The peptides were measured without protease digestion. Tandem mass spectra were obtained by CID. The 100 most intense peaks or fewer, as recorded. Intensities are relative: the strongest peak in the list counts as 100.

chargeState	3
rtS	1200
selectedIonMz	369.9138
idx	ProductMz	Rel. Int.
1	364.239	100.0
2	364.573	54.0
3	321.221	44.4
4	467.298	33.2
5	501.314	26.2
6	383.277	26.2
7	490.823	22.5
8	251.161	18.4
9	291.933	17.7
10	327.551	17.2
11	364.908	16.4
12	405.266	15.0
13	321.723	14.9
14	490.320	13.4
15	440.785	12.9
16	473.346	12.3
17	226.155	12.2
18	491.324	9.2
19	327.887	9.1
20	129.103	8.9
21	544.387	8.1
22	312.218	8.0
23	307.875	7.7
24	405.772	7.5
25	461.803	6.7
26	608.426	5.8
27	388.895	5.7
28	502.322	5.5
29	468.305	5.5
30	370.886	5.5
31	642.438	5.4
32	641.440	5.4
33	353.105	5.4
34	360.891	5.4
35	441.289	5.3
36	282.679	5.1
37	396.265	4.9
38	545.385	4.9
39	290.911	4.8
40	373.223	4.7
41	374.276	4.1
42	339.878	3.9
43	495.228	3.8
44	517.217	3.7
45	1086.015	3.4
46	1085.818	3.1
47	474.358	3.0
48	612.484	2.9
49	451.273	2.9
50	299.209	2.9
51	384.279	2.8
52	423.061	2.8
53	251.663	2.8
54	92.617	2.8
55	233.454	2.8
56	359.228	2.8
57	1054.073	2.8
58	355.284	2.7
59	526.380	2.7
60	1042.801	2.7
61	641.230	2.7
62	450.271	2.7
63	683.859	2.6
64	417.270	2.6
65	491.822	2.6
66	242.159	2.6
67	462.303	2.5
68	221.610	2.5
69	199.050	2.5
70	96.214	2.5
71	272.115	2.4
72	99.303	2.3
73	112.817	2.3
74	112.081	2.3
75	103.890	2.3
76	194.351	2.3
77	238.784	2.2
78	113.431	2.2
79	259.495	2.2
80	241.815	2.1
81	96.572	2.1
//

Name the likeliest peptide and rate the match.
1. KVAPAPAVVKK [0.99]

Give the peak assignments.
364.239 parent-17^3+, 364.573 parent-17^3+ 13C, 321.221 y6^2+, 467.298 b5, 364.908 parent-17^3+ 13C2, 405.266 y8^2+, 321.723 y6^2+ 13C, 490.320 y10^2+, 440.785 y9^2+, 473.346 y4, 129.103 y1-18, 544.387 y5, 405.772 y8^2+ 13C, 468.305 b5 13C, 641.440 y6, 441.289 y9^2+ 13C, 282.679 b6^2+, 396.265 b4, 545.385 y5 13C, 374.276 y3, 299.209 b3, 450.271 b5-17, 417.270 b9^2+